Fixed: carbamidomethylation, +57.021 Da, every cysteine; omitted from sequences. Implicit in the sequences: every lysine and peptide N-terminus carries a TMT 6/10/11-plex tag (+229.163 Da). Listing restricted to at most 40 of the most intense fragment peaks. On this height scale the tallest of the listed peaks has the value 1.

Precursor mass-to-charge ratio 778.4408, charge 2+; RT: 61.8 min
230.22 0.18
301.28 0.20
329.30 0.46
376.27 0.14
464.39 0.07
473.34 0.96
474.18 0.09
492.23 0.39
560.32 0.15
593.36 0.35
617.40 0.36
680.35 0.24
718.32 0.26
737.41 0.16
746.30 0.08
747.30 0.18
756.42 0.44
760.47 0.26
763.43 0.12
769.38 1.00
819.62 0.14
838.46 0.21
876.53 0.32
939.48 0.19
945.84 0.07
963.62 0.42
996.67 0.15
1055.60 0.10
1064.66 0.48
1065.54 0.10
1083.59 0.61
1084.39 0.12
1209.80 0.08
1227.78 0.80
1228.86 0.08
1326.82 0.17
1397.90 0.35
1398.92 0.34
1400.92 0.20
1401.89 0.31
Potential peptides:
1. VYTSGTTGSPK (confidence 99%)
Mods: only the fixed ones | Calculated monoisotopic mass: 1554.8659 Da | Precursor error: +0.7 ppm | Cleavages seen: 10 of 10 | Peptide ends: one end was not made by the enzyme | Stretches of unproven order: none
Fragment annotation:
230.22 0.18 "unknown"
301.28 0.20 "a(1)"
329.30 0.46 "b(1)"
376.27 0.14 "y(1)"
464.39 0.07 "a(2)"
473.34 0.96 "y(2)"
474.18 0.09 "y(2) iso1"
492.23 0.39 "b(2)"
560.32 0.15 "y(3)"
593.36 0.35 "b(3)"
617.40 0.36 "y(4)"
680.35 0.24 "b(4)"
718.32 0.26 "y(5)"
737.41 0.16 "b(5)"
746.30 0.08 "unknown"
747.30 0.18 "unknown"
756.42 0.44 "unknown"
760.47 0.26 "unknown"
763.43 0.12 "unknown"
769.38 1.00 "p-H2O++"
819.62 0.14 "y(6)"
838.46 0.21 "b(6)"
876.53 0.32 "y(7)"
939.48 0.19 "b(7)"
945.84 0.07 "unknown"
963.62 0.42 "y(8)"
996.67 0.15 "b(8)"
1055.60 0.10 "a(9)"
1064.66 0.48 "y(9)"
1065.54 0.10 "unknown"
1083.59 0.61 "b(9)"
1084.39 0.12 "b(9) iso1"
1209.80 0.08 "unknown"
1227.78 0.80 "y(10)"
1228.86 0.08 "y(10) iso1"
1326.82 0.17 "unknown"
1397.90 0.35 "unknown"
1398.92 0.34 "unknown"
1400.92 0.20 "unknown"
1401.89 0.31 "unknown"

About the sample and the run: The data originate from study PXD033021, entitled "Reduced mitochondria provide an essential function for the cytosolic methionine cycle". In terms of species, the sample is from Paratrimastix pyriformis. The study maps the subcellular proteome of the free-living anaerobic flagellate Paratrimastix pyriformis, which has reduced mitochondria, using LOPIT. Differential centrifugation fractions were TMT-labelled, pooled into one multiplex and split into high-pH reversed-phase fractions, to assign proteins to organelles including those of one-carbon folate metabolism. Sample conditions: material: cells; tmt channels: differential centrifugation subcellular fractions (LOPIT). Digestion was done with trypsin. Tandem mass spectra were obtained on Orbitrap Fusion by means of CID fragmentation. Fragments were measured at unit resolution, so match them within 0.5 m/z.